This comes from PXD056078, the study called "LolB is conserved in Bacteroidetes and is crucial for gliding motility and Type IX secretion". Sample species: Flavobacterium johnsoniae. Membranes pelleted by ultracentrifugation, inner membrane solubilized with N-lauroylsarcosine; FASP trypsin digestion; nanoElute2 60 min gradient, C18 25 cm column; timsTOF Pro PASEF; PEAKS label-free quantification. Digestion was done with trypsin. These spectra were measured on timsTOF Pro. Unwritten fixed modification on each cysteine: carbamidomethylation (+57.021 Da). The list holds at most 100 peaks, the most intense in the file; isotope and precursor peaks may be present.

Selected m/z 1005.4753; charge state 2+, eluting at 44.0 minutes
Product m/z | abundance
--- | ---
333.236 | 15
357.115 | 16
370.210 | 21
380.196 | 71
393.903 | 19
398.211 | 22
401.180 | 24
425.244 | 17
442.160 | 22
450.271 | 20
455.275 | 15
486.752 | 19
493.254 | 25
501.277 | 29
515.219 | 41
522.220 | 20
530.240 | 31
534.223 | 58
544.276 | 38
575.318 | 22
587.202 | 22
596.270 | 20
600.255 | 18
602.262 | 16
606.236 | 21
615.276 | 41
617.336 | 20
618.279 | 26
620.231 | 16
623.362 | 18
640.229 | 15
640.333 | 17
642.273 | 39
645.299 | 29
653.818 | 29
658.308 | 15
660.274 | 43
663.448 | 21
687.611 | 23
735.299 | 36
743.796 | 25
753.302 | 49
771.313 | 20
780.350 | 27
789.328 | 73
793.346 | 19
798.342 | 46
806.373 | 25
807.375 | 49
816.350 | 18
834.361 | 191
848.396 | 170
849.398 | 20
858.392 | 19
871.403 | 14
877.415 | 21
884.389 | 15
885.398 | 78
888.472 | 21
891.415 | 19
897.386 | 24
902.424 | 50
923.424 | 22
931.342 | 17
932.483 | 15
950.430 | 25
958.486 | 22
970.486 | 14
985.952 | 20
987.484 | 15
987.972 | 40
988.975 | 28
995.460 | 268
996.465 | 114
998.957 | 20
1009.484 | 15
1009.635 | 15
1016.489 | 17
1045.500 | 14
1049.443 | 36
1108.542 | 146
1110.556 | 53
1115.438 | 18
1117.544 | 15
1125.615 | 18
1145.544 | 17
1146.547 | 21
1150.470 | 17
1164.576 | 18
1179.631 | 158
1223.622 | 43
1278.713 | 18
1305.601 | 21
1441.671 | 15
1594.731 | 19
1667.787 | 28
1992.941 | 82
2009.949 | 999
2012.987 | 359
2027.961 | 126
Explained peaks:
848.40 y7
995.46 y8
1108.54 y9
1594.73 y13
660.27 b7
789.33 b8
902.42 b9
398.21 b5-H2O
642.27 b7-H2O
771.31 b8-H2O
884.39 b9-H2O
2009.95 p
849.40 y7 13C
996.47 y8 13C
Putative peptide: GSLSADEEILFNCNELAK
Reliability: 0.90
Could also be: n/a
Elemental formula: C85H136N22O32S
Theoretical neutral mass: 2008.9412 Da
Error: -2.5 ppm
Share of listed intensity explained: 41%
Backbone bonds with an ion: 6 of 17
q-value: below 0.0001
Neutral mass: 2008.936 Da
Order not fixed by the main ion series: G1-A5, D6-E7, N12-K18